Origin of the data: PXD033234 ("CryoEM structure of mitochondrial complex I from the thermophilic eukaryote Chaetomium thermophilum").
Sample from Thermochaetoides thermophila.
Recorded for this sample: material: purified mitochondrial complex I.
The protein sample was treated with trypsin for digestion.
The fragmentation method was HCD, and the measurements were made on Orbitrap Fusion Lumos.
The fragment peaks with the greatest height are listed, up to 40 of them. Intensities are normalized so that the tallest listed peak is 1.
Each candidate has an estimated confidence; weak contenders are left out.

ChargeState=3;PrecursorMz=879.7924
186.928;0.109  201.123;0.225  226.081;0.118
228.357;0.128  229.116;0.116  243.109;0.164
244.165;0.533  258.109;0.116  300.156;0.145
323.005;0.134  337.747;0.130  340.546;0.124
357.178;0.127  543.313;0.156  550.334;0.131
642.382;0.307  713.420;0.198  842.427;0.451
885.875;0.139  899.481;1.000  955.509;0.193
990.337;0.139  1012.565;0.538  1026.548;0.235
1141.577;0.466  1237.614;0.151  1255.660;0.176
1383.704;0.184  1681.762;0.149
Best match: AKAVEDDILADLENQLGEAVADLPK (confidence 90%)
Share of listed intensity explained: 76%; Bonds covered: 11 of 24; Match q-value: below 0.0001; Protein match: Maintenance of telomere capping protein 1 (CTHT_0074470, G0SI47); Protein positions: 45-69; Order not shown by the fragments: A1-I8, L12-E13, N14-Q15, G17-E18, A21-L23, P24-K25
Labelled peaks: 201.123 int VE-CO | 229.116 int VE | 243.109 int NQ | 244.165 y2+ | 258.109 int GEA | 300.156 int AVE | 357.178 int LEN | 543.313 y5+ | 642.382 y6+ | 713.420 y7+ | 842.427 b8+ | 899.481 y9+ | 955.509 b9+ | 1012.565 y10+ | 1026.548 b10+ | 1141.577 b11+ | 1383.704 b13+